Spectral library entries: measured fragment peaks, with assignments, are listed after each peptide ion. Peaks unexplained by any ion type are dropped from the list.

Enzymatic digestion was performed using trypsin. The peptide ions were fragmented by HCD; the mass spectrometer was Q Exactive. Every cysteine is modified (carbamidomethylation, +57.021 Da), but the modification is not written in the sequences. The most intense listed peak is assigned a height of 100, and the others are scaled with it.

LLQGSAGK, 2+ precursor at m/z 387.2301
101.0710 16 immonium Q
129.1021 37 y1-18
130.0861 18 y1-17
147.1124 33 y1
186.0877 6 int QG
186.1227 15 y2-18
199.1800 100 a2
204.1338 38 y2
227.1746 15 b2
242.1495 6 int LQ
255.1091 5 int QGS-18
265.1400 10 y6-18(2+)
273.1200 4 int QGS
275.1706 18 y3
362.2016 15 y4
419.2240 34 y5
529.2719 24 y6-18
530.2561 58 y6-17
547.2809 25 y6
660.3633 15 y7
Conf.: 0.99

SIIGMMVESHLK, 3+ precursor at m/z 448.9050
104.0528 28 immonium M
110.0712 11 immonium H
129.1019 9 y1-18
130.0856 6 y1-17
143.1172 4 int IG-28
147.1123 8 y1
161.0738 6 int GM-28
171.1121 6 int IG
173.1278 100 a2
189.0681 6 int GM
201.1225 18 b2
225.0974 5 int SH
260.1947 4 y2
302.1524 6 int IGM
336.1295 4 int ESH-18
354.1384 4 int ESH
484.2866 8 y4
613.3276 11 y5
712.3958 14 y6
843.4337 10 y7
1031.4949 6 y9
Conf.: 0.99

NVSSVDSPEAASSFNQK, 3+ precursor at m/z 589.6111
102.0548 8 immonium E
120.0803 38 immonium F
129.1018 19 y1-18
130.0860 8 y1-17
147.1122 13 y1
169.0965 24 int VS-18
175.0705 10 int SS
186.1228 100 a2
187.1073 10 int VS
197.0894 9 b2-17
199.1060 11 int PE-28
214.1178 37 b2
227.1017 24 int PE
258.1435 14 y2-17
298.1384 14 int PEA
389.2126 12 y3
469.2354 8 b5-18
536.2831 11 y4
539.7586 10 y10(2+)
623.3062 13 y5
710.3438 26 y6
781.3798 18 y7
852.4155 14 y8
Conf.: 0.99